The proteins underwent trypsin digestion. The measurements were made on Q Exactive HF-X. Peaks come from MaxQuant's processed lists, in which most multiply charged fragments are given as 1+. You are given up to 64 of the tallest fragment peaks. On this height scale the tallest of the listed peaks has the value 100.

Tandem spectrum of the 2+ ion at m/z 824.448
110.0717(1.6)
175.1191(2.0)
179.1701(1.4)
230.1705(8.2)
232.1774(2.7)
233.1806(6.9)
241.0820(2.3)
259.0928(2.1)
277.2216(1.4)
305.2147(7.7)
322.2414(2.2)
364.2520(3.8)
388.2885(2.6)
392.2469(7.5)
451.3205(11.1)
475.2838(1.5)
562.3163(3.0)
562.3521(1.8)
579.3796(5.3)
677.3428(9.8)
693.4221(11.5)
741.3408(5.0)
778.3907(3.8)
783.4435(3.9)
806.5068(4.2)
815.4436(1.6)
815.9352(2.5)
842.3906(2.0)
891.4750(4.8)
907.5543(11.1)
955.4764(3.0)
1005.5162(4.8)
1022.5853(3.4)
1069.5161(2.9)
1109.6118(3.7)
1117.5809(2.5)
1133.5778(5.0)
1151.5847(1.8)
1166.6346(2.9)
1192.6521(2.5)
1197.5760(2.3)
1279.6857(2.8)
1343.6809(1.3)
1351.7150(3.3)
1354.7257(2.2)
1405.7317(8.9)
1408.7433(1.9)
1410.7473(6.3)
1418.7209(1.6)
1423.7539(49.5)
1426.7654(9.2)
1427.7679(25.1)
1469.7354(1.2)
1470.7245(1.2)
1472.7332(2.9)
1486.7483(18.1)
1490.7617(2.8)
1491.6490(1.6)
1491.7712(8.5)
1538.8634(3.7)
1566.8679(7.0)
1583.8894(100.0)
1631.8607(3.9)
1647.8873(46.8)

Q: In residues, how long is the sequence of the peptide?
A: Residues: 9.

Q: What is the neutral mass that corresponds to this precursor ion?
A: Using (m/z − 1.00728) × 2, the mass is 1646.881 Da.

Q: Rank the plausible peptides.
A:
1. [TMTpro]-SM[Oxidation]SDTLNQK[TMTpro] | 0.99

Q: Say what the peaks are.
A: intact tag 305.2147, a1 364.2520, b1 392.2469, y1 451.3205, b2-CH4SO 475.2838, b3-CH4SO 562.3163, y2-NH3 562.3521, y2 579.3796, b4-CH4SO 677.3428, y3 693.4221, b4 741.3408, b5-CH4SO 778.3907, y4 806.5068, precursor-H2O 2+ 815.4436, precursor-NH3 2+ 815.9352, b5 842.3906, b6-CH4SO 891.4750, y5 907.5543, b6 955.4764, b7-CH4SO 1005.5162, y6 1022.5853, b7 1069.5161, y7 1109.6118, b8-CH4SO 1133.5778, y8-CH4SO 1192.6521, b8 1197.5760, precursor 1647.8873

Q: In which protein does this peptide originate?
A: Dystonin (DST, A0A9F5N2J8), residues 3905 to 3913.